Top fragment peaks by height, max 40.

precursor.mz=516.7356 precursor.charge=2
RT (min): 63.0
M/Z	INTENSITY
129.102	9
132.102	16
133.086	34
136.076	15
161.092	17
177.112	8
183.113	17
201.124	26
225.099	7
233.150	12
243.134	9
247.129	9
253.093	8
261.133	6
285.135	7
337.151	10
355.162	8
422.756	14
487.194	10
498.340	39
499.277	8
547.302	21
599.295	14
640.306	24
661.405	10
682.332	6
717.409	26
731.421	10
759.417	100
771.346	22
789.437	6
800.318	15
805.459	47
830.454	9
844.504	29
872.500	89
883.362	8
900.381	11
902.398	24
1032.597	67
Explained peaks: y1 (132.102) | a2 (225.099) | y2 (233.150) | b2 (253.093) | b4 (487.194) | b7 (800.318) | b8-H2O (883.362)
Best candidate: DHSFPSETL, 90%
Elemental formula: C45H65N11O17
Theoretical neutral mass: 1031.4560 Da
Taxon: Homo sapiens
Stretches of unproven order: D1-H2, S3-F4, P5-E7

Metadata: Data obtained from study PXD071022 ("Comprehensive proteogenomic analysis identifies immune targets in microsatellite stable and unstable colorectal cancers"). The sample was prepared from Homo sapiens. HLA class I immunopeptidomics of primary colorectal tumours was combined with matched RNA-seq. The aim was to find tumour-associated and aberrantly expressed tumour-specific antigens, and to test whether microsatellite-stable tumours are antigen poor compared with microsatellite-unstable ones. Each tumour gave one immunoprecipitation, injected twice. Experimental condition: material: primary tumor tissue (colon); clinical group: colorectal adenocarcinoma; extract: HLA class I peptides (W6/32 immunoprecipitation). Keep in mind that nobody digested this sample with a protease before measuring it. Analysis was carried out on Orbitrap Ascend.